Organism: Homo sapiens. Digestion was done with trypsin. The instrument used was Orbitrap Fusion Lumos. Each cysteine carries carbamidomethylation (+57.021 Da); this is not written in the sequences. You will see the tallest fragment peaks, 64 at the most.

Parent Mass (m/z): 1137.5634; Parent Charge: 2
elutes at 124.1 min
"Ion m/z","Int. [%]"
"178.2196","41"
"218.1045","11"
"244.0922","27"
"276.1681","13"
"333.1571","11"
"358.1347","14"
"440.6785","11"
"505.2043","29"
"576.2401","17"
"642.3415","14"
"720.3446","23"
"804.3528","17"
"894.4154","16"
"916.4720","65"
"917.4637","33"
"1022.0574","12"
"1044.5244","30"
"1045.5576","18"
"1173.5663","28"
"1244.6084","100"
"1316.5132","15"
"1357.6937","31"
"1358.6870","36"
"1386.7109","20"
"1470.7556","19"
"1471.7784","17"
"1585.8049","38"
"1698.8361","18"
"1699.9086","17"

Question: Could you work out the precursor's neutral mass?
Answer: Neutral mass = 2 × (m/z − 1.00728) = 2273.112 Da.

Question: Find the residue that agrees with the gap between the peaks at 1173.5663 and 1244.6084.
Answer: With a residue mass of 71.0371, alanine (A) matches the gap of 71.0421.

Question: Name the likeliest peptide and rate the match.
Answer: NENFAIDLIAEQPVSEVETR - 99%

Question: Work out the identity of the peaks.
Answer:
244.09,b2
276.17,y2
333.16,int(NFA)
358.13,b3
505.20,b4
576.24,b5
720.34,y6
804.35,b7
916.47,y8
1044.52,y9
1173.57,y10
1244.61,y11
1357.69,y12
1358.69,y12 13C
1585.80,y14

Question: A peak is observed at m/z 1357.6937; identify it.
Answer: Ion y12 is the peak at m/z 1357.6937: the last 12 residues (IAEQPVSEVETR), charge 1+.